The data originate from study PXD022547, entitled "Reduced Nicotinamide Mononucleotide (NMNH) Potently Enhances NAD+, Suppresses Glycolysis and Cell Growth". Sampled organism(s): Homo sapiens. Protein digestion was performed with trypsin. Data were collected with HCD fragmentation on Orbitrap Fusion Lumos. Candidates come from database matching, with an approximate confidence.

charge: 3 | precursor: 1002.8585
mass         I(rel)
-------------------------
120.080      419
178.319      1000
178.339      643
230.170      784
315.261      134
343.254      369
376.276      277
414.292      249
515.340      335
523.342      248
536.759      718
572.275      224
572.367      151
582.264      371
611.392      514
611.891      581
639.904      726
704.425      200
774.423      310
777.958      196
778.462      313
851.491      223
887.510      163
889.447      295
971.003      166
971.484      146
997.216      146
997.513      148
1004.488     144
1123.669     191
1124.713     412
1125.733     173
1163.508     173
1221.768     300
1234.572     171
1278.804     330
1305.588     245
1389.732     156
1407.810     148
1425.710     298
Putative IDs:
- [TMT6plex]-LATGSDDNC[Carbamidomethyl]AAFFEGPPFK[TMT6plex]FK[TMT6plex]: 99%
Modifications: a TMT 6/10/11-plex tag on the N-terminus, carbamidomethylation on C9, a TMT 6/10/11-plex tag on K19 and a TMT 6/10/11-plex tag on K21; Molecular formula: C130[13C]12H211N28[15N]3O38S; Monoisotopic mass: 3005.5566 Da; Precursor mass error: -1.0 ppm; Protein: WD repeat-containing protein 1 (WDR1, O75083); Position in protein: 162-182; Species: Homo sapiens; Measured neutral mass: 3005.554 Da; Residues the ladder does not order: S5-D6, N8-C9, P17-K19
Ions assigned: y(1) at 376.276 | y(2) at 523.342 | y(5) at 1124.713 | y(6) at 1221.768 | y(6)^2 at 611.392 | y(7) at 1278.804 | y(7)^2 at 639.904 | y(8)^2 at 704.425 | y(9)^2 at 777.958 | y(10)^2 at 851.491 | b(1) at 343.254 | b(2) at 414.292 | b(3) at 515.340 | b(4) at 572.367 | b(6) at 774.423 | b(7) at 889.447 | b(9) at 1163.508 | b(10) at 1234.572 | b(11) at 1305.588 | a(1) at 315.261 | F immonium at 120.080 | intact tag at 230.170 | y(6)^2+i at 611.891 | y(9)^2+i at 778.462